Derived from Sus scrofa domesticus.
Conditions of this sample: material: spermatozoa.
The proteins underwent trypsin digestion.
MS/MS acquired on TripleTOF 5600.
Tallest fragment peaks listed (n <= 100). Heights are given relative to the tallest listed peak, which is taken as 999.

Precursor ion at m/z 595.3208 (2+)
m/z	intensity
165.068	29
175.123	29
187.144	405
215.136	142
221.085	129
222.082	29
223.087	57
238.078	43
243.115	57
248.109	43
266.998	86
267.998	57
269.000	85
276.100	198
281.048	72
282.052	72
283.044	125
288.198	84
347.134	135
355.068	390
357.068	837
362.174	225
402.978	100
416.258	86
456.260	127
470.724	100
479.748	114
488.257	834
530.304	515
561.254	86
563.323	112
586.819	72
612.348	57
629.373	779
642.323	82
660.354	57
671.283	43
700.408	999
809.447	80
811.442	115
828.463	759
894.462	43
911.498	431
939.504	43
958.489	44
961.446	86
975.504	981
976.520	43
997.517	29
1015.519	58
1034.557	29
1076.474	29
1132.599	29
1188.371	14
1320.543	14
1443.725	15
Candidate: TIM[+15.9949]QAVNQIR
Confidence: 99%
Alternative assignments: none in contention
Mods: oxidation on M3
Formula: C49H88N16O16S
Calculated monoisotopic mass: 1188.6285 Da
Intensity explained: 68%
Bond coverage: 8 of 9
Observed mass: 1188.627 Da
Order not fixed by the main ion series: T1-I2
Peaks accounted for:
y6+	700.408
y8+	975.504
y8++	488.257
y5+	629.373
y7+	828.463
y4+	530.304
y8-CH4SO+	911.498
a2+	187.144
b3+	362.174
internal M[+15.9949]Q	276.100
b2+	215.136
y7-NH3+	811.442
y8-NH3++	479.748
p-CH4SO++	563.323
y3+	416.258
y2+	288.198
b6-H2O+	642.323
b9+	1015.519
y5-NH3+	612.348
y8-NH3+	958.489
b9-H2O+	997.517